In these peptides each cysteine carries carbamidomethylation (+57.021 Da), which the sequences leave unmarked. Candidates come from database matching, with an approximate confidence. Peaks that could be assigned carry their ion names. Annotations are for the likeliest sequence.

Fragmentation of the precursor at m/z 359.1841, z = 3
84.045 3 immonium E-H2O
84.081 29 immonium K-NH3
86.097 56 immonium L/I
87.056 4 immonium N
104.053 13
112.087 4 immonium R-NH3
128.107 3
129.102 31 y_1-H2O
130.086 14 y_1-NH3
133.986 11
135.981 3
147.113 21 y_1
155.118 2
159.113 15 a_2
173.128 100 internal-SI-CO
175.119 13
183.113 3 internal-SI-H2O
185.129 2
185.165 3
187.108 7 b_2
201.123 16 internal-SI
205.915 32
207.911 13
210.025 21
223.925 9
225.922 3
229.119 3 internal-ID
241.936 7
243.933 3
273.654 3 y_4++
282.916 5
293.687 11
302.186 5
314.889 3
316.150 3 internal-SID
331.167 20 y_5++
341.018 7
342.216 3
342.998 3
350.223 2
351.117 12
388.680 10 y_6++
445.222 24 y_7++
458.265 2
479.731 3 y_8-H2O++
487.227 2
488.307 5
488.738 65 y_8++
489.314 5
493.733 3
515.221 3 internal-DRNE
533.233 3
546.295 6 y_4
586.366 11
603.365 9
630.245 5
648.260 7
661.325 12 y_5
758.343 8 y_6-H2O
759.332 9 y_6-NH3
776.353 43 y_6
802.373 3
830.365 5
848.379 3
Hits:
1. VSIDDRNEK (0.99)
PTMs: none; Explained intensity: 67%; Taxon: Staphylococcus aureus; Precursor neutral mass: 1074.530 Da; Order taken from the database: R6-E8

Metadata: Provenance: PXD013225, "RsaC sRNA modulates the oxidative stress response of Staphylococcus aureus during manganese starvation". Derived from Staphylococcus aureus. Conditions of this sample: material: cytoplasmic proteins; method: label-free nanoLC-MS/MS. The protease here was trypsin.